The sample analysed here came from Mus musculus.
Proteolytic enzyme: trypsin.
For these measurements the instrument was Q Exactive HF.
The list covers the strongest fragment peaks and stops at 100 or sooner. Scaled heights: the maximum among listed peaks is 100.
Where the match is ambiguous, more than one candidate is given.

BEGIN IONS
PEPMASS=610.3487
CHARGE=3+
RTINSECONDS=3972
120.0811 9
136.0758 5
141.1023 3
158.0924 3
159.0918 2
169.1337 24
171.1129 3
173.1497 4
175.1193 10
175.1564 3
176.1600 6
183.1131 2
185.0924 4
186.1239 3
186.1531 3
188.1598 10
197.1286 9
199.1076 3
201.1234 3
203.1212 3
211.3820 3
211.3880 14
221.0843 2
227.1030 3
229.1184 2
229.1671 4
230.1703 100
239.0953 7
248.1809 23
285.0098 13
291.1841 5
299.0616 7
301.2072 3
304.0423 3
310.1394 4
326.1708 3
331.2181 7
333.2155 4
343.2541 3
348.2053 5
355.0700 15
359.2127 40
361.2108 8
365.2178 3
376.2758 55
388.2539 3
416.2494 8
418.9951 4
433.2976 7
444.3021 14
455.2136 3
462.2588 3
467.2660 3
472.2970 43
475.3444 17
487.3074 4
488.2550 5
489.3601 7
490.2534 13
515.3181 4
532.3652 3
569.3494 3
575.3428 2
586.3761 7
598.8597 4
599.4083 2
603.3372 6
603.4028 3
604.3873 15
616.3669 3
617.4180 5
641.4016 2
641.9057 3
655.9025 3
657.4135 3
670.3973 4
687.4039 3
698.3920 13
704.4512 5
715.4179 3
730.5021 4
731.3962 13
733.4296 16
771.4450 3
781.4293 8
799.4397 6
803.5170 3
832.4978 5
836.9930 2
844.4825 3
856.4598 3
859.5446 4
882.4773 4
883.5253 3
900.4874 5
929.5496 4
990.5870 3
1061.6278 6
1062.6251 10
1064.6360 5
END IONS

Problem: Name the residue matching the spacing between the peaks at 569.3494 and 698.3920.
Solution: The distance between the peaks is 129.0426, which fits the residue mass of glutamate (E), 129.0426.

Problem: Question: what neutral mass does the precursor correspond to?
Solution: Subtract 1.00728 from the m/z and multiply the result by 3: 1828.024 Da.

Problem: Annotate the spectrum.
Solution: 376.28 (y1 +K[+229.1629]); 475.34 (y2 +V); 604.39 (y3 +E); 733.43 (y4 +E); 832.50 (y5 +V); 929.55 (y6 +P); 359.21 (b1 +[+229.1629]-E); 472.30 (b2 +I); 569.35 (b3 +P); 698.39 (b4 +E); 799.44 (b5 +T); 900.49 (b6 +T); 586.38 (y3-18); 715.42 (y4-18); 781.43 (b5-18); 882.48 (b6-18); 331.22 (a1); 444.30 (a2); 670.40 (a4); 771.45 (a5); 326.17 (PVE internal); 455.21 (PVEE internal); 230.17 (cleaved tag)

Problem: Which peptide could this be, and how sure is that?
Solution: [+229.1629]-EIPETTPVEEVK[+229.1629] - 0.99

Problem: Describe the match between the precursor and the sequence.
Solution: A theoretical m/z of 610.3485 puts the error at +0.4 ppm.